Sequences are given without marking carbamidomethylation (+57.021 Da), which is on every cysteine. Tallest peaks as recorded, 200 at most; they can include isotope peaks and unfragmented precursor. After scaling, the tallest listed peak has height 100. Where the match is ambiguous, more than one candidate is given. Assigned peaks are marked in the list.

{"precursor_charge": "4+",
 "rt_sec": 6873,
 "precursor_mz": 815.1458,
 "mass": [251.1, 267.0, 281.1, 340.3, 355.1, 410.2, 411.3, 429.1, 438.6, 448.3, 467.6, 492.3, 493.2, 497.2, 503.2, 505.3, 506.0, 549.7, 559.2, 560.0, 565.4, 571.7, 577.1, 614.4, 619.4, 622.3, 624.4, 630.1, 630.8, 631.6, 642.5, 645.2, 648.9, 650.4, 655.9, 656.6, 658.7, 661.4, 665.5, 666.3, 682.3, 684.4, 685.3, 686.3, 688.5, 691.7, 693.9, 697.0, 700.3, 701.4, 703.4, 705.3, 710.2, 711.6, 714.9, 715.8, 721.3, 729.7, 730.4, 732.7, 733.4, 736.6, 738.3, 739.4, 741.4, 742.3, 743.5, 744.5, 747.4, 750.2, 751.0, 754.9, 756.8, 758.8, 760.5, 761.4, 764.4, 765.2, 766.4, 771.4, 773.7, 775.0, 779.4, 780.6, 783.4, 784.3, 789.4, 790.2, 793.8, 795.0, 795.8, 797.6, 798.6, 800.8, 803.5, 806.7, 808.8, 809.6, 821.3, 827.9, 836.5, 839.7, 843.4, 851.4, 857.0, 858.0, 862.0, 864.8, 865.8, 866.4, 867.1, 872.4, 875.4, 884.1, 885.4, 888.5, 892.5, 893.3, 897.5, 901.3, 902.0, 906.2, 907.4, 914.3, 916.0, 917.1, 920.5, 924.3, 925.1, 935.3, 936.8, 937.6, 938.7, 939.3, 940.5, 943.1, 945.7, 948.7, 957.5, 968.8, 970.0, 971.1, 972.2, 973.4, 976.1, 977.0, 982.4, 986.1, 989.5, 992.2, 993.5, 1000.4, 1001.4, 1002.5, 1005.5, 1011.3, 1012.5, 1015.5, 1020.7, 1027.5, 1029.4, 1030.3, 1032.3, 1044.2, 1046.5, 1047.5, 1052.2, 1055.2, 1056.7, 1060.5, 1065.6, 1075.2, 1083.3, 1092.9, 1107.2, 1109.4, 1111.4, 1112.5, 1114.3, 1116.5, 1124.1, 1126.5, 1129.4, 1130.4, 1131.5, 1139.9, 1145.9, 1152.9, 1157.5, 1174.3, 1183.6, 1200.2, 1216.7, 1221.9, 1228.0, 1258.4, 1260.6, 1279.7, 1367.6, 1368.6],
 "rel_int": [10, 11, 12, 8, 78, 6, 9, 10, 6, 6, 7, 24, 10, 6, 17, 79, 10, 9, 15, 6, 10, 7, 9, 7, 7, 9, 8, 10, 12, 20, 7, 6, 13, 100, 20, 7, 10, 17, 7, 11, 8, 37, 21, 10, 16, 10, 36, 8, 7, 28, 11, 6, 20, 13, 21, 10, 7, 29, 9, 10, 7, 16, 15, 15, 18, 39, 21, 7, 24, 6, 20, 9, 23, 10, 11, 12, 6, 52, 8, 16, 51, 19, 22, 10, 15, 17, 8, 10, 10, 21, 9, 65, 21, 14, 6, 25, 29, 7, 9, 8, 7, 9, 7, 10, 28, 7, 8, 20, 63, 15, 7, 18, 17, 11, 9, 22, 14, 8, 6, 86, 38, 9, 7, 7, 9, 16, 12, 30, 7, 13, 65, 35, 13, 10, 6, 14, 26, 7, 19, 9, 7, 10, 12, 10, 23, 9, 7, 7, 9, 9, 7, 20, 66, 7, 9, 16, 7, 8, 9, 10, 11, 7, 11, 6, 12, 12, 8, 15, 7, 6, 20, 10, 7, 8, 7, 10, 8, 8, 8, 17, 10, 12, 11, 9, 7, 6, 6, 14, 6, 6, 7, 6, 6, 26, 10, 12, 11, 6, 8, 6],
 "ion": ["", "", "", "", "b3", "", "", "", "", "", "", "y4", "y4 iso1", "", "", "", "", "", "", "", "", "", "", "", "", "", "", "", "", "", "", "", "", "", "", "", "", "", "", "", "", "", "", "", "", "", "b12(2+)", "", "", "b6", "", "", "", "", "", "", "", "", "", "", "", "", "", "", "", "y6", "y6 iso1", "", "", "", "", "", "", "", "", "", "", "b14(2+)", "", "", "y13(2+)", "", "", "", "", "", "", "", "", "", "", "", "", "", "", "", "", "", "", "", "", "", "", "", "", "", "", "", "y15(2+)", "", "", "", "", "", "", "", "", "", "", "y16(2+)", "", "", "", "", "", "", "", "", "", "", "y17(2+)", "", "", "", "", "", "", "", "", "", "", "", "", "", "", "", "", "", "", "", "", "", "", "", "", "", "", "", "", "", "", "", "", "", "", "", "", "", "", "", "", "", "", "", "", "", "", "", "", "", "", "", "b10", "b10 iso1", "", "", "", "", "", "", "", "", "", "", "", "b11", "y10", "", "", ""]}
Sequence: KEPACDDPDTEQAALAAVDYINKHLPRGY
Posterior probability: 99%
Molecular formula: C141H217N39O48S
Calculated mass: 3256.5459 Da
Precursor mass error: +2.5 ppm
Intensity explained: 20%
Bonds covered: 11 of 28
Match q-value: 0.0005
From protein: Alpha-2-HS-glycoprotein (AHSG, P12763)
Protein positions: 28-56
Neutral mass: 3256.554 Da

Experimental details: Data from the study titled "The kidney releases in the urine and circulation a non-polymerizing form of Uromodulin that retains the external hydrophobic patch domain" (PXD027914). Sampled organism(s): Homo sapiens. Sample details: method: Orbitrap Fusion Lumos, chymotrypsin digest, CID. The protease used was chymotrypsin. Fragmented using CID. Low-resolution MS/MS; allow 0.5 m/z on fragment masses.